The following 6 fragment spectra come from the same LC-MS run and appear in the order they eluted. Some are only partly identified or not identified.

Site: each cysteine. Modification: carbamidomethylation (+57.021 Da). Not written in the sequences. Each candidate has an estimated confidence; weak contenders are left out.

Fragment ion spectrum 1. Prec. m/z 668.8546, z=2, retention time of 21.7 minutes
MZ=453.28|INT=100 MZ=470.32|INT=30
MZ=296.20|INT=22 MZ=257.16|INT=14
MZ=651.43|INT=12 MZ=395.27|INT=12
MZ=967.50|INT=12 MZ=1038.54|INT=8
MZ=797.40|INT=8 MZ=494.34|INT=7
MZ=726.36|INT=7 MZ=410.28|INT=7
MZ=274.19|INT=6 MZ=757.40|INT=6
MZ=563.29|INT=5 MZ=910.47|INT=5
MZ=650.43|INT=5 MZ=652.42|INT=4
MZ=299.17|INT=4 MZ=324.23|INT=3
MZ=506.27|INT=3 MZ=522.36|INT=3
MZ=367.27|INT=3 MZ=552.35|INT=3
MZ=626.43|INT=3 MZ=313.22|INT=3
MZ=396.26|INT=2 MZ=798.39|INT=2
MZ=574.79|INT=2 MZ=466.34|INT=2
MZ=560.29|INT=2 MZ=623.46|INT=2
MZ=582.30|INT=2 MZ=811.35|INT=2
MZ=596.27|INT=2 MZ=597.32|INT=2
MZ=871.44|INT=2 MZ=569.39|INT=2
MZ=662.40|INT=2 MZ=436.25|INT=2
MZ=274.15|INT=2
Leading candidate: LGQAGLAYGPSFR [secure]
Assignments:
MZ=453.28|INT=100 [unknown] MZ=470.32|INT=30 [unknown]
MZ=296.20|INT=22 [unknown] MZ=257.16|INT=14 [unknown]
MZ=651.43|INT=12 [unknown] MZ=395.27|INT=12 [unknown]
MZ=967.50|INT=12 [y9] MZ=1038.54|INT=8 [y10]
MZ=797.40|INT=8 [y7] MZ=494.34|INT=7 [unknown]
MZ=726.36|INT=7 [y6] MZ=410.28|INT=7 [unknown]
MZ=274.19|INT=6 [unknown] MZ=757.40|INT=6 [b8-NH3]
MZ=563.29|INT=5 [y5] MZ=910.47|INT=5 [y8]
MZ=650.43|INT=5 [unknown] MZ=652.42|INT=4 [unknown]
MZ=299.17|INT=4 [b3] MZ=324.23|INT=3 [unknown]
MZ=506.27|INT=3 [y4] MZ=522.36|INT=3 [unknown]
MZ=367.27|INT=3 [unknown] MZ=552.35|INT=3 [unknown]
MZ=626.43|INT=3 [unknown] MZ=313.22|INT=3 [unknown]
MZ=396.26|INT=2 [unknown] MZ=798.39|INT=2 [unknown]
MZ=574.79|INT=2 [y11-H2O²⁺] MZ=466.34|INT=2 [unknown]
MZ=560.29|INT=2 [unknown] MZ=623.46|INT=2 [unknown]
MZ=582.30|INT=2 [unknown] MZ=811.35|INT=2 [unknown]
MZ=596.27|INT=2 [unknown] MZ=597.32|INT=2 [unknown]
MZ=871.44|INT=2 [unknown] MZ=569.39|INT=2 [unknown]
MZ=662.40|INT=2 [unknown] MZ=436.25|INT=2 [unknown]
MZ=274.15|INT=2 [unknown]

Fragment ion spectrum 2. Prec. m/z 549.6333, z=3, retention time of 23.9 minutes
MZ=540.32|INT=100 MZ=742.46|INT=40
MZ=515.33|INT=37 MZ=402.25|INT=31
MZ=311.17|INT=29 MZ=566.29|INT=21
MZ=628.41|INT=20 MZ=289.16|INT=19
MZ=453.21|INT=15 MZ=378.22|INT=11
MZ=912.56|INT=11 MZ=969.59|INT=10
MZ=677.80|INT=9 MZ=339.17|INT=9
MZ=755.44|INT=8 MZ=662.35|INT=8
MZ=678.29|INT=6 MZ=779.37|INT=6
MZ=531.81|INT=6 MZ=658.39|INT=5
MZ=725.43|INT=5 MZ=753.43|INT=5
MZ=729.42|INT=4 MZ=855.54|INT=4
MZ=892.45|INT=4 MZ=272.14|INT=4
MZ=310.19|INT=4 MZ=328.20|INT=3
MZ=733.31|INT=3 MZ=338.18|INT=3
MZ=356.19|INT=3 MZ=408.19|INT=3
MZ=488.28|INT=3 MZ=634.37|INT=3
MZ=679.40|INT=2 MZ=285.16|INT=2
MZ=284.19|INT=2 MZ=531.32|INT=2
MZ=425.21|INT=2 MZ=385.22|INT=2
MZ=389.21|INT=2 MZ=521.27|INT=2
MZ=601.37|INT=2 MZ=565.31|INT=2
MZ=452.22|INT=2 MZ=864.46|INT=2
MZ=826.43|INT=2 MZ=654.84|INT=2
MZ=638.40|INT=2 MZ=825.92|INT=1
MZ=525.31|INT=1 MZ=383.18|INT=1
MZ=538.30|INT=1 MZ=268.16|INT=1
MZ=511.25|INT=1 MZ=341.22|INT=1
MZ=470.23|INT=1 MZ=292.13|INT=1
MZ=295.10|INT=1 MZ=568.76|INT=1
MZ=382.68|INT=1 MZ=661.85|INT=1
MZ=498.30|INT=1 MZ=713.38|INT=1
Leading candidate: LVHGEADGLPGLVVDR [probable]
Assignments:
MZ=540.32|INT=100 [unknown] MZ=742.46|INT=40 [unknown]
MZ=515.33|INT=37 [unknown] MZ=402.25|INT=31 [unknown]
MZ=311.17|INT=29 [unknown] MZ=566.29|INT=21 [unknown]
MZ=628.41|INT=20 [unknown] MZ=289.16|INT=19 [unknown]
MZ=453.21|INT=15 [unknown] MZ=378.22|INT=11 [y7²⁺]
MZ=912.56|INT=11 [unknown] MZ=969.59|INT=10 [unknown]
MZ=677.80|INT=9 [unknown] MZ=339.17|INT=9 [unknown]
MZ=755.44|INT=8 [y7] MZ=662.35|INT=8 [unknown]
MZ=678.29|INT=6 [unknown] MZ=779.37|INT=6 [b8]
MZ=531.81|INT=6 [unknown] MZ=658.39|INT=5 [y6]
MZ=725.43|INT=5 [unknown] MZ=753.43|INT=5 [unknown]
MZ=729.42|INT=4 [unknown] MZ=855.54|INT=4 [unknown]
MZ=892.45|INT=4 [b9] MZ=272.14|INT=4 [y2-H2O]
MZ=310.19|INT=4 [unknown] MZ=328.20|INT=3 [unknown]
MZ=733.31|INT=3 [unknown] MZ=338.18|INT=3 [unknown]
MZ=356.19|INT=3 [unknown] MZ=408.19|INT=3 [unknown]
MZ=488.28|INT=3 [y4] MZ=634.37|INT=3 [unknown]
MZ=679.40|INT=2 [unknown] MZ=285.16|INT=2 [unknown]
MZ=284.19|INT=2 [unknown] MZ=531.32|INT=2 [unknown]
MZ=425.21|INT=2 [unknown] MZ=385.22|INT=2 [unknown]
MZ=389.21|INT=2 [y3] MZ=521.27|INT=2 [unknown]
MZ=601.37|INT=2 [y5] MZ=565.31|INT=2 [unknown]
MZ=452.22|INT=2 [unknown] MZ=864.46|INT=2 [a9]
MZ=826.43|INT=2 [unknown] MZ=654.84|INT=2 [unknown]
MZ=638.40|INT=2 [unknown] MZ=825.92|INT=1 [unknown]
MZ=525.31|INT=1 [unknown] MZ=383.18|INT=1 [unknown]
MZ=538.30|INT=1 [unknown] MZ=268.16|INT=1 [unknown]
MZ=511.25|INT=1 [unknown] MZ=341.22|INT=1 [unknown]
MZ=470.23|INT=1 [unknown] MZ=292.13|INT=1 [unknown]
MZ=295.10|INT=1 [unknown] MZ=568.76|INT=1 [unknown]
MZ=382.68|INT=1 [unknown] MZ=661.85|INT=1 [unknown]
MZ=498.30|INT=1 [unknown] MZ=713.38|INT=1 [unknown]
Likely co-fragmented peptide: QGGINLLINR [z=2] - y2 289.16, b4 356.19, y3 402.25, b5 470.23, y4 515.33, y5 628.41, y6 742.46, y7 855.54, y8 912.56, y9 969.59

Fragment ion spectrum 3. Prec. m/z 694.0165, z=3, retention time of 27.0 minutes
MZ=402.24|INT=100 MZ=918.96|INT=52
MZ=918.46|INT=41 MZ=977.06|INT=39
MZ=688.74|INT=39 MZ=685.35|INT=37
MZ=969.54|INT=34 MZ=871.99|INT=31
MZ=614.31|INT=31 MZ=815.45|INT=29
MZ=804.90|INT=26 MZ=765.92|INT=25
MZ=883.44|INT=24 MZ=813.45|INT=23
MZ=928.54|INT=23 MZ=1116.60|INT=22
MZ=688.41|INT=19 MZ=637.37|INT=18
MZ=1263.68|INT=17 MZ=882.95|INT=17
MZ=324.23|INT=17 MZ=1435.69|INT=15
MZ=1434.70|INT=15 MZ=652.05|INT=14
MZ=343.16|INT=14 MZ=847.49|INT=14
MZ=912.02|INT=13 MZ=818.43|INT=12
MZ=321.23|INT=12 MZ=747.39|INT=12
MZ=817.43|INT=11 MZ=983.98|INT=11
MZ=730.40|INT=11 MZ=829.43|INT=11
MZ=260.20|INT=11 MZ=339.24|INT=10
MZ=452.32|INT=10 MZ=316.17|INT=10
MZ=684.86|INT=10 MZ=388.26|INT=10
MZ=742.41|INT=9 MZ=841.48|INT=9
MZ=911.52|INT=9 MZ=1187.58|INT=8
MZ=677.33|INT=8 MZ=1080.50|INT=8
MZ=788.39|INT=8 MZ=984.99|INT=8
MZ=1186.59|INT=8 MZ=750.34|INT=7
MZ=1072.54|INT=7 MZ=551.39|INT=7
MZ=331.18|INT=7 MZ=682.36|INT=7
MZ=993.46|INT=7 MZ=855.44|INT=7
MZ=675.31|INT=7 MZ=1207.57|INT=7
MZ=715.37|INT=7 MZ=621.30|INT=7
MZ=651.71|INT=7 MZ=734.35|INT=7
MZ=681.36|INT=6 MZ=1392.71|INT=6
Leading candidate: IMAGVDTEFFGVAKPDPSAK [secure]
Assignments:
MZ=402.24|INT=100 [y4] MZ=918.96|INT=52 [y18²⁺ isotope]
MZ=918.46|INT=41 [y18²⁺] MZ=977.06|INT=39 [unknown]
MZ=688.74|INT=39 [unknown] MZ=685.35|INT=37 [unknown]
MZ=969.54|INT=34 [y10] MZ=871.99|INT=31 [unknown]
MZ=614.31|INT=31 [y6] MZ=815.45|INT=29 [unknown]
MZ=804.90|INT=26 [y15²⁺] MZ=765.92|INT=25 [unknown]
MZ=883.44|INT=24 [y17²⁺ isotope] MZ=813.45|INT=23 [y8]
MZ=928.54|INT=23 [unknown] MZ=1116.60|INT=22 [y11]
MZ=688.41|INT=19 [unknown] MZ=637.37|INT=18 [unknown]
MZ=1263.68|INT=17 [y12] MZ=882.95|INT=17 [y17²⁺]
MZ=324.23|INT=17 [unknown] MZ=1435.69|INT=15 [unknown]
MZ=1434.70|INT=15 [unknown] MZ=652.05|INT=14 [unknown]
MZ=343.16|INT=14 [AGVD internal] MZ=847.49|INT=14 [unknown]
MZ=912.02|INT=13 [unknown] MZ=818.43|INT=12 [unknown]
MZ=321.23|INT=12 [unknown] MZ=747.39|INT=12 [y14²⁺]
MZ=817.43|INT=11 [unknown] MZ=983.98|INT=11 [y19²⁺]
MZ=730.40|INT=11 [unknown] MZ=829.43|INT=11 [unknown]
MZ=260.20|INT=11 [unknown] MZ=339.24|INT=10 [unknown]
MZ=452.32|INT=10 [unknown] MZ=316.17|INT=10 [b3]
MZ=684.86|INT=10 [unknown] MZ=388.26|INT=10 [unknown]
MZ=742.41|INT=9 [y7] MZ=841.48|INT=9 [unknown]
MZ=911.52|INT=9 [unknown] MZ=1187.58|INT=8 [unknown]
MZ=677.33|INT=8 [unknown] MZ=1080.50|INT=8 [unknown]
MZ=788.39|INT=8 [unknown] MZ=984.99|INT=8 [unknown]
MZ=1186.59|INT=8 [unknown] MZ=750.34|INT=7 [unknown]
MZ=1072.54|INT=7 [unknown] MZ=551.39|INT=7 [unknown]
MZ=331.18|INT=7 [unknown] MZ=682.36|INT=7 [unknown]
MZ=993.46|INT=7 [unknown] MZ=855.44|INT=7 [unknown]
MZ=675.31|INT=7 [unknown] MZ=1207.57|INT=7 [unknown]
MZ=715.37|INT=7 [unknown] MZ=621.30|INT=7 [unknown]
MZ=651.71|INT=7 [unknown] MZ=734.35|INT=7 [unknown]
MZ=681.36|INT=6 [unknown] MZ=1392.71|INT=6 [y13]
Likely co-fragmented peptide: KPLLVAADIYRPAAVDQLK [z=3] - y2 260.20, b3 339.24, y3 388.26, b4 452.32, b5 551.39, y8 841.48

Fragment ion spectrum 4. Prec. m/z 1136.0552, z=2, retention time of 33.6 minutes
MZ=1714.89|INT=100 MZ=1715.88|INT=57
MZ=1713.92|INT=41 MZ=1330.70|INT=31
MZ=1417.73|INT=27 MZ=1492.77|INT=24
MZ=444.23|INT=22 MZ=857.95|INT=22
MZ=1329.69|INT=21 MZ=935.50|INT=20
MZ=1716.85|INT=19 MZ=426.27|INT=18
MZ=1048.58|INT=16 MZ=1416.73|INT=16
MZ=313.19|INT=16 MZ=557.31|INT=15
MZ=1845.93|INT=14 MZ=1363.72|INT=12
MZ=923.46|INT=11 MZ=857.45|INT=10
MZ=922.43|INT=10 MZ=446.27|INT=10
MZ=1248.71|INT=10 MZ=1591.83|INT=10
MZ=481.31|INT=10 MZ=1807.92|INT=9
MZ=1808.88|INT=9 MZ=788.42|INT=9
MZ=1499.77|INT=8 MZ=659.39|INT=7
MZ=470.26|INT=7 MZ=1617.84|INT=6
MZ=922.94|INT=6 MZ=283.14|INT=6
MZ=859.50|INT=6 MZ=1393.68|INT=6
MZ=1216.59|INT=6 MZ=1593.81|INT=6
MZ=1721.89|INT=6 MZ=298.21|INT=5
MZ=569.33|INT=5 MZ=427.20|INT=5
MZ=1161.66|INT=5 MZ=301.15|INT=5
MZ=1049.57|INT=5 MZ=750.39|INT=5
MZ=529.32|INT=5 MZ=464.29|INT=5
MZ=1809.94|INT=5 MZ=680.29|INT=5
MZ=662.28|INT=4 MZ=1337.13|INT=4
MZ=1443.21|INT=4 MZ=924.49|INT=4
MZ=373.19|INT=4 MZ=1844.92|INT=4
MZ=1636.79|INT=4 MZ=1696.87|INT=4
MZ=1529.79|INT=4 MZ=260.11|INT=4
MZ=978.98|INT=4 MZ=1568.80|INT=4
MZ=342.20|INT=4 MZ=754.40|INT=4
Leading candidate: VNSYSEVEDSLLFENVTIGR [secure]
Assignments:
MZ=1714.89|INT=100 [unknown] MZ=1715.88|INT=57 [unknown]
MZ=1713.92|INT=41 [unknown] MZ=1330.70|INT=31 [unknown]
MZ=1417.73|INT=27 [unknown] MZ=1492.77|INT=24 [y13]
MZ=444.23|INT=22 [unknown] MZ=857.95|INT=22 [unknown]
MZ=1329.69|INT=21 [unknown] MZ=935.50|INT=20 [y8]
MZ=1716.85|INT=19 [unknown] MZ=426.27|INT=18 [unknown]
MZ=1048.58|INT=16 [y9] MZ=1416.73|INT=16 [unknown]
MZ=313.19|INT=16 [unknown] MZ=557.31|INT=15 [unknown]
MZ=1845.93|INT=14 [unknown] MZ=1363.72|INT=12 [y12]
MZ=923.46|INT=11 [unknown] MZ=857.45|INT=10 [unknown]
MZ=922.43|INT=10 [unknown] MZ=446.27|INT=10 [y4]
MZ=1248.71|INT=10 [y11] MZ=1591.83|INT=10 [y14]
MZ=481.31|INT=10 [unknown] MZ=1807.92|INT=9 [y16]
MZ=1808.88|INT=9 [unknown] MZ=788.42|INT=9 [y7]
MZ=1499.77|INT=8 [unknown] MZ=659.39|INT=7 [y6]
MZ=470.26|INT=7 [unknown] MZ=1617.84|INT=6 [unknown]
MZ=922.94|INT=6 [unknown] MZ=283.14|INT=6 [b3-H2O]
MZ=859.50|INT=6 [unknown] MZ=1393.68|INT=6 [unknown]
MZ=1216.59|INT=6 [unknown] MZ=1593.81|INT=6 [unknown]
MZ=1721.89|INT=6 [unknown] MZ=298.21|INT=5 [unknown]
MZ=569.33|INT=5 [unknown] MZ=427.20|INT=5 [unknown]
MZ=1161.66|INT=5 [y10] MZ=301.15|INT=5 [b3]
MZ=1049.57|INT=5 [unknown] MZ=750.39|INT=5 [unknown]
MZ=529.32|INT=5 [unknown] MZ=464.29|INT=5 [unknown]
MZ=1809.94|INT=5 [unknown] MZ=680.29|INT=5 [b6]
MZ=662.28|INT=4 [b6-H2O] MZ=1337.13|INT=4 [unknown]
MZ=1443.21|INT=4 [unknown] MZ=924.49|INT=4 [unknown]
MZ=373.19|INT=4 [unknown] MZ=1844.92|INT=4 [unknown]
MZ=1636.79|INT=4 [unknown] MZ=1696.87|INT=4 [unknown]
MZ=1529.79|INT=4 [unknown] MZ=260.11|INT=4 [unknown]
MZ=978.98|INT=4 [unknown] MZ=1568.80|INT=4 [unknown]
MZ=342.20|INT=4 [unknown] MZ=754.40|INT=4 [unknown]

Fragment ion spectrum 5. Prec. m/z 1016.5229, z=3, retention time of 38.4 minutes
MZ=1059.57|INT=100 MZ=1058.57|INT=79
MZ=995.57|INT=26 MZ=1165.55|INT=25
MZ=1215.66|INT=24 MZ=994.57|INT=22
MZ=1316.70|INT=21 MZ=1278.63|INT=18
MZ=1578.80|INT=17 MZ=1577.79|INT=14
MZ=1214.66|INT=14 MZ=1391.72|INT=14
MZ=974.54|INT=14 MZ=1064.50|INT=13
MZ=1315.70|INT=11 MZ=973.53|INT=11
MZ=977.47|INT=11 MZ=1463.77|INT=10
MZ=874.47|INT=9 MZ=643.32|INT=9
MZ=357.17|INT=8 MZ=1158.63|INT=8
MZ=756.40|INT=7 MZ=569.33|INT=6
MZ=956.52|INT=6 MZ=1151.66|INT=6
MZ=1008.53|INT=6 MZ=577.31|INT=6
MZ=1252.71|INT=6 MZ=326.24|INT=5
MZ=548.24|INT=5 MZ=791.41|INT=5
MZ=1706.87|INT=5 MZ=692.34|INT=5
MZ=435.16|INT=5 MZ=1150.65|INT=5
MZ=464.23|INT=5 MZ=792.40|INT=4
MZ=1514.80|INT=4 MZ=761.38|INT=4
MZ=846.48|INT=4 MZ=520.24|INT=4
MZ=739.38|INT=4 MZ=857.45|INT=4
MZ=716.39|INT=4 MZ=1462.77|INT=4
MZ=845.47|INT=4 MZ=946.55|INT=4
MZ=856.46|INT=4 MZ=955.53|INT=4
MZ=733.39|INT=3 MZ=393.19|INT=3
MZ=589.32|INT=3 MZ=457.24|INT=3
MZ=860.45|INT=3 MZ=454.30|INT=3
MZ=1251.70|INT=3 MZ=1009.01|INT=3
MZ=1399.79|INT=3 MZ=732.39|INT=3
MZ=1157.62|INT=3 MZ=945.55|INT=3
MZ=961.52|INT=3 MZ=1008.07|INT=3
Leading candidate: [Gln->pyro-Glu]-QHDALLGAEDPKLSEMALLASVVHTYQK [uncertain]
Assignments:
MZ=1059.57|INT=100 [unknown] MZ=1058.57|INT=79 [unknown]
MZ=995.57|INT=26 [unknown] MZ=1165.55|INT=25 [unknown]
MZ=1215.66|INT=24 [unknown] MZ=994.57|INT=22 [unknown]
MZ=1316.70|INT=21 [unknown] MZ=1278.63|INT=18 [unknown]
MZ=1578.80|INT=17 [unknown] MZ=1577.79|INT=14 [unknown]
MZ=1214.66|INT=14 [unknown] MZ=1391.72|INT=14 [y26-NH3²⁺]
MZ=974.54|INT=14 [unknown] MZ=1064.50|INT=13 [unknown]
MZ=1315.70|INT=11 [unknown] MZ=973.53|INT=11 [unknown]
MZ=977.47|INT=11 [unknown] MZ=1463.77|INT=10 [unknown]
MZ=874.47|INT=9 [y7] MZ=643.32|INT=9 [b6-H2O]
MZ=357.17|INT=8 [unknown] MZ=1158.63|INT=8 [unknown]
MZ=756.40|INT=7 [unknown] MZ=569.33|INT=6 [unknown]
MZ=956.52|INT=6 [unknown] MZ=1151.66|INT=6 [unknown]
MZ=1008.53|INT=6 [unknown] MZ=577.31|INT=6 [unknown]
MZ=1252.71|INT=6 [unknown] MZ=326.24|INT=5 [unknown]
MZ=548.24|INT=5 [b5] MZ=791.41|INT=5 [unknown]
MZ=1706.87|INT=5 [unknown] MZ=692.34|INT=5 [unknown]
MZ=435.16|INT=5 [b4] MZ=1150.65|INT=5 [unknown]
MZ=464.23|INT=5 [unknown] MZ=792.40|INT=4 [unknown]
MZ=1514.80|INT=4 [unknown] MZ=761.38|INT=4 [unknown]
MZ=846.48|INT=4 [unknown] MZ=520.24|INT=4 [unknown]
MZ=739.38|INT=4 [unknown] MZ=857.45|INT=4 [y7-NH3]
MZ=716.39|INT=4 [unknown] MZ=1462.77|INT=4 [unknown]
MZ=845.47|INT=4 [unknown] MZ=946.55|INT=4 [unknown]
MZ=856.46|INT=4 [y7-H2O] MZ=955.53|INT=4 [unknown]
MZ=733.39|INT=3 [unknown] MZ=393.19|INT=3 [unknown]
MZ=589.32|INT=3 [unknown] MZ=457.24|INT=3 [unknown]
MZ=860.45|INT=3 [unknown] MZ=454.30|INT=3 [unknown]
MZ=1251.70|INT=3 [unknown] MZ=1009.01|INT=3 [unknown]
MZ=1399.79|INT=3 [unknown] MZ=732.39|INT=3 [unknown]
MZ=1157.62|INT=3 [unknown] MZ=945.55|INT=3 [unknown]
MZ=961.52|INT=3 [y8] MZ=1008.07|INT=3 [y18²⁺]
Likely co-fragmented peptide: VLLQDFTGVPAVVDLAAM[Oxidation]R [z=2] - b3 326.24, y3 393.19, b4 454.30, y4 464.23, b5 569.33, y5 577.31, y6 692.34, y7 791.41, b9 973.53, y10 1058.57, y12 1214.66, y13 1315.70, y14 1462.77, y15 1577.79

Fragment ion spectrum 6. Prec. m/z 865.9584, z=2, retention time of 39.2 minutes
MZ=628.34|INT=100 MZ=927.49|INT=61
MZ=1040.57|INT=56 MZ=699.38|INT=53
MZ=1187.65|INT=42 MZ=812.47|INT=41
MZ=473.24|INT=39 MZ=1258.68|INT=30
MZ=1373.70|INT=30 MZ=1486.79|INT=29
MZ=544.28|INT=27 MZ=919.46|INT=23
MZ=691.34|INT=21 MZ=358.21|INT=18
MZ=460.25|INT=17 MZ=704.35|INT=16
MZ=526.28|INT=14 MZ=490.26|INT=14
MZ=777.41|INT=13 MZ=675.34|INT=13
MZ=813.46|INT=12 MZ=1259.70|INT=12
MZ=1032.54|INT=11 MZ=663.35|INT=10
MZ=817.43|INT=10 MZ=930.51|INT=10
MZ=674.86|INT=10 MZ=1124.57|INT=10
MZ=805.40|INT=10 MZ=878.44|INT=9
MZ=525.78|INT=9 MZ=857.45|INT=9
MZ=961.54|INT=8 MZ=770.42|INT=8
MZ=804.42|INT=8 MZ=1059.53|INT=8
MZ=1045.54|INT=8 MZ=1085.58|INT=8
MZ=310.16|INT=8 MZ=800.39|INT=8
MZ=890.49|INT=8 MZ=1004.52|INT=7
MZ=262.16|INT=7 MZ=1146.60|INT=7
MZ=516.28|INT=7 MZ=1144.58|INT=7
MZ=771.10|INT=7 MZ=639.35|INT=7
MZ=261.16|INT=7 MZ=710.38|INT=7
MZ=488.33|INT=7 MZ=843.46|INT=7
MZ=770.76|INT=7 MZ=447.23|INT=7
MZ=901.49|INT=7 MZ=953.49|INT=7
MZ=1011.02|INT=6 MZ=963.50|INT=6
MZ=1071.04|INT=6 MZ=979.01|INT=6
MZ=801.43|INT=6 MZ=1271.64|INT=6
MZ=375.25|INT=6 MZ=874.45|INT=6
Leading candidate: PFLDAFLDLAPAPTSR [probable]
Assignments:
MZ=628.34|INT=100 [y6] MZ=927.49|INT=61 [y9]
MZ=1040.57|INT=56 [y10] MZ=699.38|INT=53 [y7]
MZ=1187.65|INT=42 [y11] MZ=812.47|INT=41 [y8]
MZ=473.24|INT=39 [b4] MZ=1258.68|INT=30 [y12]
MZ=1373.70|INT=30 [y13] MZ=1486.79|INT=29 [y14]
MZ=544.28|INT=27 [b5] MZ=919.46|INT=23 [b8]
MZ=691.34|INT=21 [b6] MZ=358.21|INT=18 [b3]
MZ=460.25|INT=17 [y4] MZ=704.35|INT=16 [unknown]
MZ=526.28|INT=14 [unknown] MZ=490.26|INT=14 [unknown]
MZ=777.41|INT=13 [unknown] MZ=675.34|INT=13 [unknown]
MZ=813.46|INT=12 [unknown] MZ=1259.70|INT=12 [unknown]
MZ=1032.54|INT=11 [b9] MZ=663.35|INT=10 [a6]
MZ=817.43|INT=10 [y15²⁺] MZ=930.51|INT=10 [unknown]
MZ=674.86|INT=10 [unknown] MZ=1124.57|INT=10 [unknown]
MZ=805.40|INT=10 [unknown] MZ=878.44|INT=9 [unknown]
MZ=525.78|INT=9 [unknown] MZ=857.45|INT=9 [precursor-NH3²⁺]
MZ=961.54|INT=8 [unknown] MZ=770.42|INT=8 [unknown]
MZ=804.42|INT=8 [b7] MZ=1059.53|INT=8 [unknown]
MZ=1045.54|INT=8 [unknown] MZ=1085.58|INT=8 [b10-H2O]
MZ=310.16|INT=8 [unknown] MZ=800.39|INT=8 [unknown]
MZ=890.49|INT=8 [unknown] MZ=1004.52|INT=7 [unknown]
MZ=262.16|INT=7 [unknown] MZ=1146.60|INT=7 [unknown]
MZ=516.28|INT=7 [a5] MZ=1144.58|INT=7 [unknown]
MZ=771.10|INT=7 [unknown] MZ=639.35|INT=7 [unknown]
MZ=261.16|INT=7 [FL internal] MZ=710.38|INT=7 [unknown]
MZ=488.33|INT=7 [unknown] MZ=843.46|INT=7 [unknown]
MZ=770.76|INT=7 [unknown] MZ=447.23|INT=7 [FLDA internal]
MZ=901.49|INT=7 [unknown] MZ=953.49|INT=7 [unknown]
MZ=1011.02|INT=6 [unknown] MZ=963.50|INT=6 [unknown]
MZ=1071.04|INT=6 [unknown] MZ=979.01|INT=6 [unknown]
MZ=801.43|INT=6 [unknown] MZ=1271.64|INT=6 [unknown]
MZ=375.25|INT=6 [unknown] MZ=874.45|INT=6 [unknown]

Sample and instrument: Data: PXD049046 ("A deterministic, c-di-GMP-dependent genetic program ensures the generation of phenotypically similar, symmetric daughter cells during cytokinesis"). Sample origin: Myxococcus xanthus. Sample details: material: cells; treatment: biotin 100 µM and cephalexin 35 µg/ml; time: 4 h; medium: 1% CTT liquid medium; extract: streptavidin enrichment of biotinylated proteins, on-bead tryptic digest. Protein digestion was performed with trypsin. Precursors were fragmented using HCD; instrument: Orbitrap Exploris 480.